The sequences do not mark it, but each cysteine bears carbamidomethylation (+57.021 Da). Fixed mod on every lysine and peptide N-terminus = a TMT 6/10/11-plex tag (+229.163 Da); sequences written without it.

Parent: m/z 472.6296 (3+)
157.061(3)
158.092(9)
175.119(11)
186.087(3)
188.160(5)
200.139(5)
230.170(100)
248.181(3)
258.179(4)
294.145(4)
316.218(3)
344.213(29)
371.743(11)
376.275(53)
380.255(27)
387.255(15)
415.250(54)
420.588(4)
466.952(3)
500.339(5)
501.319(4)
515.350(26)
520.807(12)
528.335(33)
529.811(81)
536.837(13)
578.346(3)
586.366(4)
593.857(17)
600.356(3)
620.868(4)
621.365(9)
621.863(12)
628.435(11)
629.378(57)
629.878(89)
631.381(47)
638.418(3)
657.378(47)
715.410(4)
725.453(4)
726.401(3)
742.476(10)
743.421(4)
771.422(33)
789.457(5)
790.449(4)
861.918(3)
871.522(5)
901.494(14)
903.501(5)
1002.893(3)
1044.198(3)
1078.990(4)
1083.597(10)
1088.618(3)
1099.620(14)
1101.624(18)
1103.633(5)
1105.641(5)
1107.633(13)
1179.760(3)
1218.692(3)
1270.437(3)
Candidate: NALENIRK (99%)
Chemical formula: C56[13C]8H112N16[15N]2O17
Precursor error: +0.5 ppm
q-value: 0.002
Protein: Lambda-crystallin homolog (CRYL1, Q9Y2S2)
Location: 44-51
Organism: Homo sapiens
Neutral mass: 1414.867 Da
Peak identities: 230.170 intact tag; 629.378 a(4); 415.250 b(2); 376.275 y(1); 657.378 b(4); 771.422 b(5); 528.335 b(3); 344.213 b(1); 380.255 y(4)^2+; 515.350 y(2)-NH3; 387.255 a(2); 536.837 y(7)^2+; 520.807 b(7)^2+; 628.435 y(3)-NH3; 371.743 y(4)-NH3^2+; 742.476 y(4)-NH3; 500.339 a(3); 871.522 y(5)-NH3; 501.319 y(6)^2+; 743.421 a(5); 258.179 y(2)-NH3^2+; 316.218 a(1); 466.952 precursor-NH3^3+

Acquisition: The sample was taken from Homo sapiens. The sample: material: lung tissue; clinical group: never-smoker lung adenocarcinoma without EGFR or ALK alteration; extract: tryptic peptides, high-pH reversed-phase fraction, global proteome; fraction: 10. Digestion protease: trypsin. Fragment spectra were generated by HCD and measured on Q Exactive.